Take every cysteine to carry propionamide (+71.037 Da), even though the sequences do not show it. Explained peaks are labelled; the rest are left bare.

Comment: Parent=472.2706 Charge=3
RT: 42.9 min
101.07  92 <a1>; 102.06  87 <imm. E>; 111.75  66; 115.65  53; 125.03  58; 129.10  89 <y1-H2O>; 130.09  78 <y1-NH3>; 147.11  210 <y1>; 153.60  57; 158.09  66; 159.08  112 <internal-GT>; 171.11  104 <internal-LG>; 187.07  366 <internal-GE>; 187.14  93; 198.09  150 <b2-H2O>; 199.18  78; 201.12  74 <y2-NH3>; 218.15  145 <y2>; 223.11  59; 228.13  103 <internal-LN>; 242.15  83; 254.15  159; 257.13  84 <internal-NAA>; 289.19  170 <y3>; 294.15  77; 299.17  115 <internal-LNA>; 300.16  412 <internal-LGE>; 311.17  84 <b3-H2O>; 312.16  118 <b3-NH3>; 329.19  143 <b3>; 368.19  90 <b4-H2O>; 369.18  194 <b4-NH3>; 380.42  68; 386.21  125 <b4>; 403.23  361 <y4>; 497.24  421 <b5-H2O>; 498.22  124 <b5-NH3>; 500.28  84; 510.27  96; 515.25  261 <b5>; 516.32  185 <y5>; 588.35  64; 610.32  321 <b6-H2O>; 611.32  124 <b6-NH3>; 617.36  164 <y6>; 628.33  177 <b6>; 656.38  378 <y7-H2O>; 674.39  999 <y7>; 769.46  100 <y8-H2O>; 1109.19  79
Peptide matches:
1. QSLGELIGTLNAAK | very high
Modified residues: none
Chemical formula: C61H107N17O21
Calculated monoisotopic mass: 1413.7827 Da
Precursor error: +5.1 ppm
Bond coverage: 11 of 13
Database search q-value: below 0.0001
Source protein: Triosephosphate isomerase (TPI1, P60174)
Stretches of unproven order: Q1-L3

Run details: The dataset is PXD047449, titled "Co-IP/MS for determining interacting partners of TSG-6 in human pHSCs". Species sampled: Homo sapiens. Sample details: material: primary hepatic stellate cells; treatment: vehicle (PBS); time: 2 h; extract: anti-His tag co-immunoprecipitation. The peptides come from proteins digested with trypsin. The fragmentation method was HCD, and the measurements were made on Orbitrap Fusion.